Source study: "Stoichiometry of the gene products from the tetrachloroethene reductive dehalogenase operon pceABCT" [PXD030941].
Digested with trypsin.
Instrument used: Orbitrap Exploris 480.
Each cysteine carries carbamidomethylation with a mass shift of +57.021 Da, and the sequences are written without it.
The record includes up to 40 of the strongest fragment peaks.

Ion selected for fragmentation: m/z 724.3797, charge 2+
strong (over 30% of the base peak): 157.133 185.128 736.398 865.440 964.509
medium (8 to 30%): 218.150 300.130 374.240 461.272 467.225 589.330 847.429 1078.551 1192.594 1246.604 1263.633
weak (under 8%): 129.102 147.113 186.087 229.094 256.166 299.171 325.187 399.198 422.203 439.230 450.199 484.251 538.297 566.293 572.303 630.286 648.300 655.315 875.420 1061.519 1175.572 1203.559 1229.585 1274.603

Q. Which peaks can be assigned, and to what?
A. y_1+ = 147.113 | y_2+ = 218.150 | y_4+ = 374.240 | y_5+ = 461.272 | y_6+ = 589.330 | y_7+ = 736.398 | y_8+ = 865.440 | y_9+ = 964.509 | y_10+ = 1078.551 | y_11+ = 1192.594 | y_12+ = 1263.633 | b_2+ = 185.128 | b_3+ = 256.166 | b_5+ = 484.251 | y_1-H2O+ = 129.102 | y_6-NH3+ = 572.303 | y_8-H2O+ = 847.429 | y_10-NH3+ = 1061.519 | y_11-NH3+ = 1175.572 | y_12-NH3+ = 1246.604 | b_5-NH3+ = 467.225 | b_6-NH3+ = 566.293 | a_2+ = 157.133 | int AN = 186.087 | int NN = 229.094 | int LAN = 299.171 | int ANN = 300.130 | int ANNV = 399.198

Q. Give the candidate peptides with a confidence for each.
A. ALANNVEFQSGVAK (99%)

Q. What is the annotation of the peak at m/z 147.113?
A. At m/z 147.113 the ion is y_1+, which denotes the last residue (K), charge 1+.